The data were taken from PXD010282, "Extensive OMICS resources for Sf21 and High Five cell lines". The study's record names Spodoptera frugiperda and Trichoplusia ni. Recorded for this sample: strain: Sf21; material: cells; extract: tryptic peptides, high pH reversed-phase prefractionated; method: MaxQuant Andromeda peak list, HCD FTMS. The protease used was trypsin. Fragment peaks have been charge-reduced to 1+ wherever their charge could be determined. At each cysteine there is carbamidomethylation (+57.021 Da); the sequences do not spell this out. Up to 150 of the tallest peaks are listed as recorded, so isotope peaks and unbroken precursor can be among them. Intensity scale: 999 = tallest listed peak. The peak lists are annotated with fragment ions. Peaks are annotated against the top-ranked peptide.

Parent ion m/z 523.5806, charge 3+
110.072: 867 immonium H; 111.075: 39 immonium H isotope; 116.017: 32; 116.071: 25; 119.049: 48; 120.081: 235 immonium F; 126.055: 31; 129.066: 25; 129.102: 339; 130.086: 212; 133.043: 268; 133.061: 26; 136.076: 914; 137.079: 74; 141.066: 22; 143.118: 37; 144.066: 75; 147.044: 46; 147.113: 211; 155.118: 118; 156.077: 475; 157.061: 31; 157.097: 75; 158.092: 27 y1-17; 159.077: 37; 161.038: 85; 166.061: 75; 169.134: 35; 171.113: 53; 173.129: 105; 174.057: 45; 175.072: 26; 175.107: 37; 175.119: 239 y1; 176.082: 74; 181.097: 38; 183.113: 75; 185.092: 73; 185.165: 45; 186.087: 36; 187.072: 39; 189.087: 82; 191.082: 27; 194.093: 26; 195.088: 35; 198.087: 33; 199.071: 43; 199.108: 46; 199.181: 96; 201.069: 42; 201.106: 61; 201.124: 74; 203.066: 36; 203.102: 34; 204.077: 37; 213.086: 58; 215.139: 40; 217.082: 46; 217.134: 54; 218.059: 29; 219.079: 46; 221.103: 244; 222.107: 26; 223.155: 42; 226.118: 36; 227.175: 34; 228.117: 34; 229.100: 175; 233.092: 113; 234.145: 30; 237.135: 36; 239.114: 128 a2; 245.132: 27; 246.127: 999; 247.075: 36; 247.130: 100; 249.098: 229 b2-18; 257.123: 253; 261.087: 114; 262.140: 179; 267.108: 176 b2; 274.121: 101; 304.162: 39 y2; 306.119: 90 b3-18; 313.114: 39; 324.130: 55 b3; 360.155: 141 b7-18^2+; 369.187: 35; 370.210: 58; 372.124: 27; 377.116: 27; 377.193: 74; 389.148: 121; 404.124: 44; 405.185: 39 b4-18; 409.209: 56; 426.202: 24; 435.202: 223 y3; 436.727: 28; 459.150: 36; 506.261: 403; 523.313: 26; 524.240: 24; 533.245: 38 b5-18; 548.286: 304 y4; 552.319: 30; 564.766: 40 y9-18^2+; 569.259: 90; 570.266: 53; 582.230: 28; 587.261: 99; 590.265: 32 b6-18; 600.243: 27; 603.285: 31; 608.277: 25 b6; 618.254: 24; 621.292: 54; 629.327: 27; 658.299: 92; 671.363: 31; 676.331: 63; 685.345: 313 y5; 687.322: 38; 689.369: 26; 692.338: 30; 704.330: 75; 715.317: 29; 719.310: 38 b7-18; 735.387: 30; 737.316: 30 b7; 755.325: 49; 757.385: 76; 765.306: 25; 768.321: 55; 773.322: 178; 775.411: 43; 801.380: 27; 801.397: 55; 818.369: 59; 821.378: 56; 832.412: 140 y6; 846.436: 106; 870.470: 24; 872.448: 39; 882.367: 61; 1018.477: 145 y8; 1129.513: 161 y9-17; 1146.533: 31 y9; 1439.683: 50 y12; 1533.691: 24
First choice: EHGVQGEFHIMER, 99%
Error: -0.1 ppm | Matched intensity: 27% | Cleavages seen: 12 of 12 | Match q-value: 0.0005 | Neutral mass: 1567.720 Da